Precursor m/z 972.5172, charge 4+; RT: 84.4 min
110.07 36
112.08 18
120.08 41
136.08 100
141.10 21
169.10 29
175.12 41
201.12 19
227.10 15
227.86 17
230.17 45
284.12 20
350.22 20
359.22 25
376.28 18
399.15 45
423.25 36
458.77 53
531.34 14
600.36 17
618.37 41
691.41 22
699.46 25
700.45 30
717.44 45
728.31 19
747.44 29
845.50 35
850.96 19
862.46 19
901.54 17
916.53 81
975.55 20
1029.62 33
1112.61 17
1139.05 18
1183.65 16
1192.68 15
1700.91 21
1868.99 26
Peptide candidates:
  (tmt)-SITSVQAIYVPADDLTDPAPATTFAHLDATTVLSR	0.90
PTMs: a TMT 6/10/11-plex tag on the N-terminus
Formula: C170[13C]4H277N42[15N]O57
Calculated mass: 3886.0203 Da
Explained intensity: 72%
Order not shown by the fragments: S1-T3, V10-D17, P18-A19, P20-F24, A29-S34
Matched peaks:
110.07 → immonium H
120.08 → immonium F
136.08 → immonium Y
141.10 → internal PA-CO
169.10 → internal PA
175.12 → y1
201.12 → internal TV
230.17 → whole tag
284.12 → internal PAD
399.15 → internal PADD
531.34 → b3
600.36 → b4-H2O
618.37 → b4
717.44 → b5
747.44 → y7
845.50 → b6
850.96 → y16++
862.46 → y8
916.53 → b7
975.55 → y9
1029.62 → b8
1112.61 → y10
1183.65 → y11
1192.68 → b9
1700.91 → y16
1868.99 → y18

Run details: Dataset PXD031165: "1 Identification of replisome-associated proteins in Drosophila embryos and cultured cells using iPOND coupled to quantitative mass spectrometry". This one is from Drosophila melanogaster. Recorded for this sample: extract: iPOND streptavidin pull-down of EdU-labelled nascent chromatin; multiplexed conditions: EdU pulse and thymidine chase replicates. Protease: trypsin. Fragmentation type: HCD.